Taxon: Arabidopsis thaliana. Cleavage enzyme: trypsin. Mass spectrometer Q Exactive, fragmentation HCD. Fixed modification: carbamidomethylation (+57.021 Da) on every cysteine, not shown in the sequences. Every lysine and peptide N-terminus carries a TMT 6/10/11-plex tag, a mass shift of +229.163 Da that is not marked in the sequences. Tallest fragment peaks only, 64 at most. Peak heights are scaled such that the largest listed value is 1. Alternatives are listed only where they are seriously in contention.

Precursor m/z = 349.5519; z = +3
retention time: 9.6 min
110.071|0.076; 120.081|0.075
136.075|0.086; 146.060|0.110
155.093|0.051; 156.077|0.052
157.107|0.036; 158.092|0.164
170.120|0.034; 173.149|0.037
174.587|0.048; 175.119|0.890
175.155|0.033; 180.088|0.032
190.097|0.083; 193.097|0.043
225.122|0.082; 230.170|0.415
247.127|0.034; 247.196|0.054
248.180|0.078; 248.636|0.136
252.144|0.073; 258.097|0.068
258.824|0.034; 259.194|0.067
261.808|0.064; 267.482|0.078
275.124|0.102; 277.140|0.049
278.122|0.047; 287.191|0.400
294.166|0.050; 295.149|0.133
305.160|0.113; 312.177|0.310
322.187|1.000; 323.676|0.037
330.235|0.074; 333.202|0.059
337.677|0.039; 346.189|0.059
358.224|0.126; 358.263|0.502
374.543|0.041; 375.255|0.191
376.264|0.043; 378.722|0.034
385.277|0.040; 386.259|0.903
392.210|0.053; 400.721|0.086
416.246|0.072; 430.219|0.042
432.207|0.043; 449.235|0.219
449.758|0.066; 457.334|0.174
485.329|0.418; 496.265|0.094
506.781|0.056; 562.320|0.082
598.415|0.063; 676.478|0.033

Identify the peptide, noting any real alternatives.
1) GVVLHHR (prob. 99%)

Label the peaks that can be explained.
ion	m/z
imm H	110.07
y1-H2O+	157.11
y1-NH3+	158.09
y1+	175.12
y3++	225.12
tag ion	230.17
int HH-CO	247.13
a1+	259.19
int HH	275.12
b1+	287.19
y2-H2O+	294.17
y2-NH3+	295.15
y2+	312.18
a2+	358.26
b2+	386.26
y3-NH3+	432.21
y3+	449.24
a3+	457.33
b3+	485.33
y4+	562.32
b4+	598.42

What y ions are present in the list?
y1, y2, y3 and y4.

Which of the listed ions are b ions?
b1, b2, b3 and b4.

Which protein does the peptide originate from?
Acetate/butyrate--CoA ligase AAE7, peroxisomal (AAE7, Q8VZF1), residues 214 to 220 (shared; other genes: 2).